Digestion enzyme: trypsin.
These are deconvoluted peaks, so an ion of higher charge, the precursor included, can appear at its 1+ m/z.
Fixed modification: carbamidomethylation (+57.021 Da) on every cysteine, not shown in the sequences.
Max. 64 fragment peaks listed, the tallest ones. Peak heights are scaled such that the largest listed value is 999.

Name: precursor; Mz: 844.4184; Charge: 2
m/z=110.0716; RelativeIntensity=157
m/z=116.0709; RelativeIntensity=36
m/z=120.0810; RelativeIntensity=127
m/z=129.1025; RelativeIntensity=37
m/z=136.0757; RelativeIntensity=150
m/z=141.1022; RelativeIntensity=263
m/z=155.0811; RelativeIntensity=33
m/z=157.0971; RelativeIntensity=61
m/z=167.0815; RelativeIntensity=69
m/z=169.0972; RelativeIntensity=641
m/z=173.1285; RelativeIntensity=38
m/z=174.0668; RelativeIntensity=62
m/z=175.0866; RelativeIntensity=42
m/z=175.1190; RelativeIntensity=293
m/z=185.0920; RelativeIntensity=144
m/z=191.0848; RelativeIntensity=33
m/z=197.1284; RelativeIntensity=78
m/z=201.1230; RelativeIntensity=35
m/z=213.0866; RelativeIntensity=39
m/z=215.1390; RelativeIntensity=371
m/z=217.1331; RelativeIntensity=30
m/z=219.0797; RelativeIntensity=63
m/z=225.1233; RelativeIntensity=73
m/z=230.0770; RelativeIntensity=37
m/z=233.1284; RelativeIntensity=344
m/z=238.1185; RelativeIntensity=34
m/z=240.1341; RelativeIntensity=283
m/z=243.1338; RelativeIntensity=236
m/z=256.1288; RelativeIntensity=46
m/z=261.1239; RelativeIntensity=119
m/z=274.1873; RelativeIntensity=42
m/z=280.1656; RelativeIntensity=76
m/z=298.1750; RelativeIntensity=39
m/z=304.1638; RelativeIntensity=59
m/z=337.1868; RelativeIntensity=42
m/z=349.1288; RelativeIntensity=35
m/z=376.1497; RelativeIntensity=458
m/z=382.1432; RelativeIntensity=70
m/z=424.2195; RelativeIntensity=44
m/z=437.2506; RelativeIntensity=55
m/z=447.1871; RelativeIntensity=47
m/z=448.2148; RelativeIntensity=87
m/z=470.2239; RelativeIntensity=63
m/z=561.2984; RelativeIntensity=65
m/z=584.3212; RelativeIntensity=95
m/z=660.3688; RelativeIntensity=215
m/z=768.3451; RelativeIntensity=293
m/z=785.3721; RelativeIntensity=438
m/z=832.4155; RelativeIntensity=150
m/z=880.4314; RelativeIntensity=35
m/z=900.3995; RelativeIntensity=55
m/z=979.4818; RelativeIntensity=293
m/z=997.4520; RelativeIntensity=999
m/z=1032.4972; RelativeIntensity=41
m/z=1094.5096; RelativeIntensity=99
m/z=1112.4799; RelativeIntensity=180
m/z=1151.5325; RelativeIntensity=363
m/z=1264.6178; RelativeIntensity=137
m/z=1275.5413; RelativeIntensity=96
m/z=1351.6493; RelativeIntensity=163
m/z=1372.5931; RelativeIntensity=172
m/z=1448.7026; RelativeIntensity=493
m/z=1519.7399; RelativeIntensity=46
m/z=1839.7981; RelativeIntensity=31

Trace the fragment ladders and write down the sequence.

For precursor m/z 844.4184 and charge 2+: neutral mass 1686.822 Da.

y fragments, read from the C-terminus, starting with one water and one proton (19.018):
y1 175.1190: +156.1012 = R
y2 304.1638: +129.0448 = E
y4 448.2148: +144.0510 = a gap that could be G + S
y5 561.2984: +113.0836 = L/I
y6 660.3688: +99.0704 = V
y8 832.4155: +172.0467 = a gap that could be D + G
y9 979.4818: +147.0663 = F
y10 1094.5096: +115.0278 = D
y11 1151.5325: +57.0229 = G
y12 1264.6178: +113.0853 = L/I
y13 1351.6493: +87.0315 = S
y14 1448.7026: +97.0533 = P
y15 1519.7399: +71.0373 = A
From: last y ion; to: whole peptide (MH+); difference: 168.09 = a gap that could be A + P

b ions: N-terminus first, starting mass one proton (1.007):
b2 169.0972: +168.0899 = a gap that could be A + P
b3 240.1341: +71.0369 = A
b4 337.1868: +97.0527 = P
b5 424.2195: +87.0327 = S

These singly charged ions give only part of the sequence: [168.0899]APSLGDF[172.0467]VL[144.0510]ER. Leu and Ile weigh the same, so both are written L.

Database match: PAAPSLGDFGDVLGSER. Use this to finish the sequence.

168.0899: PA, 168.090 by calculation
172.0467: GD, 172.048 by calculation
144.0510: GS, 144.053 by calculation
Whole peptide: calculated 1686.821 Da, measured 1686.822.

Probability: 99%
Identified fragments:
b2: 169.0972
y14: 1448.7026
y11: 1151.5325
y9: 979.4818
y1: 175.1190
b3: 240.1341
a2: 141.1022
y6: 660.3688
y13: 1351.6493
y8: 832.4155
internal PS: 185.0920
y12: 1264.6178
imm. F: 120.0810
y10: 1094.5096
y4: 448.2148
internal PSL-H2O: 280.1656
internal PS-H2O: 167.0815
y5: 561.2984
internal PSLGD: 470.2239
internal PS-CO: 157.0971
y2: 304.1638
y15: 1519.7399
internal APS: 256.1288
b5: 424.2195
b4: 337.1868
internal PSL: 298.1750
internal SL-CO: 173.1285
internal SL: 201.1230
internal APS-H2O: 238.1185